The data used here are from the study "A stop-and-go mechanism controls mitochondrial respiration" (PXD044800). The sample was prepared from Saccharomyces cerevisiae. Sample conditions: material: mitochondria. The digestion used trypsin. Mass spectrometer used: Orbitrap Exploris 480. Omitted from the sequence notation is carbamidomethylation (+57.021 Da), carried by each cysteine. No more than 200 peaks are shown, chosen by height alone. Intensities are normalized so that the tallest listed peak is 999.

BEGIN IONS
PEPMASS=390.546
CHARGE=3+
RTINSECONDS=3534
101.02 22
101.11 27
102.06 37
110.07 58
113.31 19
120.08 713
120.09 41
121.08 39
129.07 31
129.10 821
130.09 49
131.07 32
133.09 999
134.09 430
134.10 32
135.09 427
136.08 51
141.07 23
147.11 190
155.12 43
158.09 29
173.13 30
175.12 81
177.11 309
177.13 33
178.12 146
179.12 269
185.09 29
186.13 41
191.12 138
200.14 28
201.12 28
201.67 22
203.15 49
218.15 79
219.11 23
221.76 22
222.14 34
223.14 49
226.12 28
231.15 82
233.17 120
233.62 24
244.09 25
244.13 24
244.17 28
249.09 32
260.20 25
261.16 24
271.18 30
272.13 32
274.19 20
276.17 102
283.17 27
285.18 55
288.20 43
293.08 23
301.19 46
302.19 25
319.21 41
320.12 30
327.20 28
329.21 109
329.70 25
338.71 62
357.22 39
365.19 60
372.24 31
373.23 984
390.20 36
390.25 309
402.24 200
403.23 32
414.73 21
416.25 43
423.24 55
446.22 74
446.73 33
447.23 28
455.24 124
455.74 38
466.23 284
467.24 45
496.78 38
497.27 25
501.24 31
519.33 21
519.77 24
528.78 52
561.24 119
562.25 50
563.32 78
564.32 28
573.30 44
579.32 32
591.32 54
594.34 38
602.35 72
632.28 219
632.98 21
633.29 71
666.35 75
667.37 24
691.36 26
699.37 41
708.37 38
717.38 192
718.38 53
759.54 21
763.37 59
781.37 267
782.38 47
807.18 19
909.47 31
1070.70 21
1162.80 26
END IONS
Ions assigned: 147.11 [y1 +K] | 218.15 [y2 +A] | 365.19 [y3 +M(ox)] | 466.23 [y4 +T] | 233.62 [y4(2+)] | 579.32 [y5 +I] | 666.35 [y6 +S] | 781.37 [y7 +D] | 909.47 [y8 +K] | 455.24 [y8(2+)] | 528.78 [y9(2+) +F] | 261.16 [b2 +LF] | 591.32 [b5 +KDS] | 129.10 [y1-18] | 130.09 [y1-17] | 200.14 [y2-18] | 201.12 [y2-17] | 301.19 [y3-64] | 402.24 [y4-64] | 602.35 [y6-64] | 717.38 [y7-64] | 763.37 [y7-18] | 423.24 [y8-64(2+)] | 446.73 [y8-17(2+)] | 519.77 [y9-18(2+)] | 372.24 [b3-17] | 186.13 [b3-18(2+)] | 244.13 [b4-17(2+)] | 573.30 [b5-18] | 233.17 [a2] | 563.32 [a5] | 320.12 [internal TM(ox)A] | 101.11 [Imm-K] | 120.08 [Imm-F] | 121.08 [Imm-F M+1] | 403.23 [y4-64 M+1] | 447.23 [y8-17(2+) M+1] | 455.74 [y8(2+) M+1] | 467.24 [y4 M+1] | 564.32 [a5 M+1] | 718.38 [y7-64 M+1] | 782.38 [y7 M+1]
Leading candidate: LFKDSITM(ox)AK 99%
Mods: oxidation on M8; Elemental formula: C52H88N12O16S; Calculated monoisotopic mass: 1168.6162 Da; Intensity explained: 39%; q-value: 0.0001; Organism: Saccharomyces cerevisiae; Order taken from the database: none